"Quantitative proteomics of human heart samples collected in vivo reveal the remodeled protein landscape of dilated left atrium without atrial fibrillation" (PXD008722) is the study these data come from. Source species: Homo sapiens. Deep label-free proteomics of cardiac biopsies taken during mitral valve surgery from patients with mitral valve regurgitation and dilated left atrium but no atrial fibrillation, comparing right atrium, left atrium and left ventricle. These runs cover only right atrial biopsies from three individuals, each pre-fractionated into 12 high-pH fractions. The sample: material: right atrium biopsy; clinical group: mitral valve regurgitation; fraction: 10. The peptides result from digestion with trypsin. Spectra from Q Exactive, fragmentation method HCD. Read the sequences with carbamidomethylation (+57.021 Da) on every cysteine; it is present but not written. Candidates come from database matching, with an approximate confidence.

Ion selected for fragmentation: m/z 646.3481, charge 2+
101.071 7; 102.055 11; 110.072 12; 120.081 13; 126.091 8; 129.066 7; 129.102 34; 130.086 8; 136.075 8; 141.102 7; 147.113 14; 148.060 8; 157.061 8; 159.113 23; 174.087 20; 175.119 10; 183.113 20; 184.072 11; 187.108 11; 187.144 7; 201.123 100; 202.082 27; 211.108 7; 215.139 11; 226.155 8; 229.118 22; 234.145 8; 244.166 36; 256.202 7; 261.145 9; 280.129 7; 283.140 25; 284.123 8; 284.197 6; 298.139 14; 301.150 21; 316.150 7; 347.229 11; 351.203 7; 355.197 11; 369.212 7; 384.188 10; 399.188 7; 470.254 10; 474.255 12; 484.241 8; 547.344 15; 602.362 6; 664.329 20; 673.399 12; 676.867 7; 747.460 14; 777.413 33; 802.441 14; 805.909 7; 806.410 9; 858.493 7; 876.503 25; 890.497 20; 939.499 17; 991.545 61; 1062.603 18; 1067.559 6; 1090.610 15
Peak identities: imm. E 102.055, y_1-H2O 129.102, y_1-NH3 130.086, y_1 147.113, a_2 174.087, b_2-H2O 184.072, b_2 202.082, y_2-H2O 226.155, y_2 244.166, b_3-H2O 283.140, b_3-NH3 284.123, b_3 301.150, y_3-H2O 355.197, b_4-H2O 384.188, y_4 474.255, y_5 664.329, y_6 777.413, y_7 890.497, y_8 991.545, y_9 1090.610
Leading candidate: NSVTLIW[Trp->Kynurenin]TEPK
Assignment confidence: 90%
Modifications: oxidation to kynurenine on W7
Mass error: -0.2 ppm
From protein: Titin (TTN, Q8WZ42)
Residues: 21215-21225
Protein's organism: Homo sapiens
Residues the ladder does not order: N1-S2, T8-E9